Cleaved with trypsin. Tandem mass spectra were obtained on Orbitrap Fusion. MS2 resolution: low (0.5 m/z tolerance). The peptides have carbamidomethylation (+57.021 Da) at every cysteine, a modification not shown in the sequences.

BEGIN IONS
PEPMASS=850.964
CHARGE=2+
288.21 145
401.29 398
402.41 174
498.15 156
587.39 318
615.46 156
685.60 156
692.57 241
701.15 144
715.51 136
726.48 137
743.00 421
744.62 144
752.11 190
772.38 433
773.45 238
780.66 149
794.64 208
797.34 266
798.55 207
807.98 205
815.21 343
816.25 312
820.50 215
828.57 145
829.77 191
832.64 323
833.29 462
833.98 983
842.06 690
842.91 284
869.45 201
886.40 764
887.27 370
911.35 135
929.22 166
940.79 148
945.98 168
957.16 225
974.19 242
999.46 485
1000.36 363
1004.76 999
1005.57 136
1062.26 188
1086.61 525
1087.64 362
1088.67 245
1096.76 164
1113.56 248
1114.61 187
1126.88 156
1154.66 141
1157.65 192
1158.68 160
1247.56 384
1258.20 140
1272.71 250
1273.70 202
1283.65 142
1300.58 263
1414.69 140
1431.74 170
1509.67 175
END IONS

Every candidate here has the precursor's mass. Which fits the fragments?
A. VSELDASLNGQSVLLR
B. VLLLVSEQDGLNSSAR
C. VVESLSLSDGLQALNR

A = VSELDASLNGQSVLLR.

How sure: firm
What each peak is: [(288.21, "y2"), (401.29, "y3"), (587.39, "y5"), (615.46, "b6"), (715.51, "y6"), (772.38, "y7"), (773.45, "y7 isotope"), (797.34, "b8-H2O"), (815.21, "b8"), (842.06, "parent-H2O++"), (869.45, "y8-NH3"), (886.40, "y8"), (887.27, "y8 isotope"), (911.35, "b9-H2O"), (929.22, "b9"), (999.46, "y9"), (1000.36, "y9 isotope"), (1086.61, "y10"), (1087.64, "y10 isotope"), (1157.65, "y11"), (1158.68, "y11 isotope"), (1272.71, "y12"), (1273.70, "y12 isotope"), (1283.65, "b13-NH3"), (1300.58, "b13"), (1509.67, "b15-NH3")]